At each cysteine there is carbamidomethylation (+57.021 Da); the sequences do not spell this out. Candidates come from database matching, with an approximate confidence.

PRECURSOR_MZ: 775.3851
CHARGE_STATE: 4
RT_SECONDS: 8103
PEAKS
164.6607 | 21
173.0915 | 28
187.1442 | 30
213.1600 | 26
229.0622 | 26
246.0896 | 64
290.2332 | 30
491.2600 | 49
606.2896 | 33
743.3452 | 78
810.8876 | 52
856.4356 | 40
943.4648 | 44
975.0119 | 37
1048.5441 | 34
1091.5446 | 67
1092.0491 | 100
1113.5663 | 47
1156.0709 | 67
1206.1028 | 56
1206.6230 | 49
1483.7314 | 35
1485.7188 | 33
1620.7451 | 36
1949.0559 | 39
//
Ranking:
- MNGTLTAVESFLTIHSGPEGLSIHDGTWK, fairly confident
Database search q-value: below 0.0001 | Observed mass: 3097.511 Da
Marked peaks: int TA at 173.0915, b2-NH3+ at 229.0622, b2+ at 246.0896, y4+ at 491.2600, y5+ at 606.2896, y6+ at 743.3452, y15++ at 810.8876, y7+ at 856.4356, y8+ at 943.4648, y20++ at 1091.5446, y20++ iso1 at 1092.0491, y10+ at 1113.5663, y21++ at 1156.0709, y14+ at 1483.7314, y15+ at 1620.7451

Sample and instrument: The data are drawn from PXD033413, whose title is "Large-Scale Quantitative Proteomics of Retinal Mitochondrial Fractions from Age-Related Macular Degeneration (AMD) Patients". Sample species: Homo sapiens. Peptides were produced with trypsin as the protease. The data come from Orbitrap Fusion Lumos.